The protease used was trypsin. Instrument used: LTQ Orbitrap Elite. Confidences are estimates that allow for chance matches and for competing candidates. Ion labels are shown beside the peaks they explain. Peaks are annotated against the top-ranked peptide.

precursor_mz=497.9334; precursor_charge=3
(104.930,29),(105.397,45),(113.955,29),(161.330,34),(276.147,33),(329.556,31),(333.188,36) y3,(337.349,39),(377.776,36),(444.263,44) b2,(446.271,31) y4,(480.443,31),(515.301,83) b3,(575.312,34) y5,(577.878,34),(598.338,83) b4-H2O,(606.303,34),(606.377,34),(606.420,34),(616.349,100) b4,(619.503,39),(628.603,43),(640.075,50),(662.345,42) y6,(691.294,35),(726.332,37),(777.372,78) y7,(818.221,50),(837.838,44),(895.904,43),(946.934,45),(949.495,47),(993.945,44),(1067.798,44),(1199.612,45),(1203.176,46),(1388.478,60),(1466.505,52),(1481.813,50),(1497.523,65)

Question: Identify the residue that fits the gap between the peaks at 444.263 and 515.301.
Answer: Gap 71.038: alanine (A), residue mass 71.037.

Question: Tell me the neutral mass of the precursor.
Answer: First m/z − 1.00728, then × 3: 1490.778 Da.

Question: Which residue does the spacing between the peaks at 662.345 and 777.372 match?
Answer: Delta = 115.027; match: aspartate (D) (residue mass 115.027).

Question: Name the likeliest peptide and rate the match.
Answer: [TMT6plex]-VDATVDSELASR
Confidence in the match: 99%

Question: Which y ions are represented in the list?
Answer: y3, y4, y5, y6 and y7.

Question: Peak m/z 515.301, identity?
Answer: The ion b3 accounts for m/z 515.301: the first 3 residues (VDA), charge 1+.